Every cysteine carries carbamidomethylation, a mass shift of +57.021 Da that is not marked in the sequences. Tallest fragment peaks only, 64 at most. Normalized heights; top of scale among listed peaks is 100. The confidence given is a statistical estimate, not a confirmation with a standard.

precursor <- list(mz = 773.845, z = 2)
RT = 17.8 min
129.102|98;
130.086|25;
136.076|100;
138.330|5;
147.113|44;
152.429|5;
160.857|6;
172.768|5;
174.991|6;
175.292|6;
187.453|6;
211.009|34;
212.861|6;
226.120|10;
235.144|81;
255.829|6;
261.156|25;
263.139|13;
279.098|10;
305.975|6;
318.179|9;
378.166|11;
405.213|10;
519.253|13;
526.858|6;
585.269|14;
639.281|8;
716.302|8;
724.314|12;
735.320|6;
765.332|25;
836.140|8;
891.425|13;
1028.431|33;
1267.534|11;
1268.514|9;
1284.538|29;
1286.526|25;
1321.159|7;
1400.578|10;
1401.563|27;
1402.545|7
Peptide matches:
1. VYDYDRTDNSGNK (confidence 99%)
Mods: none
Monoisotopic mass: 1545.6696 Da
From protein: mannose-6-phosphate isomerase (pmi, Q182H9)
Location: 192-204
Protein's organism: Clostridioides difficile
Ions assigned: 129.102 [y1-H2O], 130.086 [y1-NH3], 136.076 [immonium Y], 147.113 [y1], 235.144 [a2], 261.156 [y2], 263.139 [b2], 279.098 [internal-YD], 318.179 [y3], 378.166 [b3], 405.213 [y4], 519.253 [y5], 585.269 [y10++], 724.314 [y12++], 735.320 [y7], 765.332 [precursor-NH3++], 891.425 [y8], 1028.431 [b8], 1267.534 [y11-NH3], 1268.514 [b11-H2O], 1284.538 [y11], 1286.526 [b11], 1400.578 [b12]

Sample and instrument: Taxonomy: Clostridioides difficile 630. Recorded for this sample: strain: 630; material: spores; extract: total spore proteins, urea 8 M. enzyme=trypsin. The peptide ions were fragmented by HCD; the mass spectrometer was Q Exactive HF.